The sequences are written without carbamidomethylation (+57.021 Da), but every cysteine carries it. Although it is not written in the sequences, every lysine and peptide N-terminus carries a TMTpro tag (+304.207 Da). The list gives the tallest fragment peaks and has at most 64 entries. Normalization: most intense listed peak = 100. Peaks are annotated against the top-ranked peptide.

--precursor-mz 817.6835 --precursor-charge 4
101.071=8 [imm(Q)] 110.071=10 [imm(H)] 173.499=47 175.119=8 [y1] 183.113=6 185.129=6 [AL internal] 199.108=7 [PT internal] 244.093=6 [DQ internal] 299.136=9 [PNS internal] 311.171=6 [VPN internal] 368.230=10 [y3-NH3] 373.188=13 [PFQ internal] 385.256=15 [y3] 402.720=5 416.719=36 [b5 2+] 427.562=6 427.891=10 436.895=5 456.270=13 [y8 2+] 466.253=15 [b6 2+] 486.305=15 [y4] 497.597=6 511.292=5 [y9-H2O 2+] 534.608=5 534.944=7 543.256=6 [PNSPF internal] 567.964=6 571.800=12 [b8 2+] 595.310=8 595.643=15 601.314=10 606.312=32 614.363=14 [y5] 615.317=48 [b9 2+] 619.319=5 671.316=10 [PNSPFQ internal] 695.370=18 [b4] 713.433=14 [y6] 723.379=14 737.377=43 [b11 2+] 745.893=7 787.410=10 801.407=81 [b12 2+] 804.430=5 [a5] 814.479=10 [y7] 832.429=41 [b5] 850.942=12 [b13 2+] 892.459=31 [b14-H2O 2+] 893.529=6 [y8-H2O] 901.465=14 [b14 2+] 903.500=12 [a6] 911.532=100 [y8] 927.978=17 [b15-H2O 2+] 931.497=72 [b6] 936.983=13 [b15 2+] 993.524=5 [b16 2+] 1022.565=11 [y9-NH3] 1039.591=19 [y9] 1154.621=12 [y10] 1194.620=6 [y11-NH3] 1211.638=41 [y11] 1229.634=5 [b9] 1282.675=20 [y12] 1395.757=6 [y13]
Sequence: FGGEHVPNSPFQVTALAGDQPTVQTPLR (confidence 99%)
Modified residues: only the fixed ones | Calculated mass: 3266.7009 Da | Matched intensity: 81% | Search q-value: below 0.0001 | Protein match: Filamin-A (Flna, Q8BTM8) | Location: 1726-1753

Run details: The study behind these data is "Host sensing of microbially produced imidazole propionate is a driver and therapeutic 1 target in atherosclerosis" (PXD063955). The sample material stems from Mus musculus. The proteins were cleaved with trypsin. Fragmentation by HCD; spectra measured on Orbitrap Fusion.